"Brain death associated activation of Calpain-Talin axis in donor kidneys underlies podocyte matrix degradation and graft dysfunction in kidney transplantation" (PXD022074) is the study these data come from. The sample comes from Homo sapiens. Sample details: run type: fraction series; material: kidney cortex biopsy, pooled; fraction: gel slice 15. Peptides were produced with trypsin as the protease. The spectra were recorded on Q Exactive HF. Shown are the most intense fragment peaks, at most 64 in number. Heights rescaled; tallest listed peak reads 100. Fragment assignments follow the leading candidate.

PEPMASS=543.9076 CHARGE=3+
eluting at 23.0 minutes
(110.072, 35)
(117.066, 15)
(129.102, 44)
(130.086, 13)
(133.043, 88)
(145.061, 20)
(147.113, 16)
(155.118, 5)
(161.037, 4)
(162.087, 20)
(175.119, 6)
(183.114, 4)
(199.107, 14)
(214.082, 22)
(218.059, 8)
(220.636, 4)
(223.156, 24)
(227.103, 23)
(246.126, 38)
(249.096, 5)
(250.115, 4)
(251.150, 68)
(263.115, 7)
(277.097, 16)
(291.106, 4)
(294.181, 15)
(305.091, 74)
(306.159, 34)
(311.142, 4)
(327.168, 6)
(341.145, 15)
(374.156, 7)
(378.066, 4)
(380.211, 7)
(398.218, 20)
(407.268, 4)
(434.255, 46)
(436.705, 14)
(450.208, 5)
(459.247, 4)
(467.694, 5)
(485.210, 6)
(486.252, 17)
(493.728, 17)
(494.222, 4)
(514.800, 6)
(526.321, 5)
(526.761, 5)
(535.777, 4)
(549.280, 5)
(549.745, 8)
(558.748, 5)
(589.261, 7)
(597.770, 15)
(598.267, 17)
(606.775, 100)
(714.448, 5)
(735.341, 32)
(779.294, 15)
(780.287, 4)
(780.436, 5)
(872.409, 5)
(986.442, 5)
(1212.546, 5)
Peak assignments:
- y1 +K, 147.113
- y3 +MR, 434.255
- y4 +D, 549.280
- y6 +GE, 735.341
- y7 +H, 872.409
- y7^2, 436.705
- y8 +N, 986.442
- y8^2, 493.728
- y10 +PE, 1212.546
- y10^2, 606.775
- b2 +SG, 145.061
- b3 +C(cam), 305.091
- y1-18, 129.102
- y1-17, 130.086
- y8-17^2, 485.210
- y10-18^2, 597.770
- y10-17^2, 598.267
- b9-18^2, 467.694
- a2, 117.066
- a3, 277.097
- int PE-28, 199.107
- int GC(cam), 218.059
- int PE, 227.103
- int PEN, 341.145
- immonium H, 110.072
- immonium C(cam), 133.043
Interpretation: SGC(cam)IPENHGEDMRK - high
Mods: carbamidomethylation on C3
Chemical formula: C64H104N22O24S2
Calculated monoisotopic mass: 1628.7035 Da
Protein: Pseudouridylate synthase 1 homolog (PUS1, Q9Y606)
Protein's organism: Homo sapiens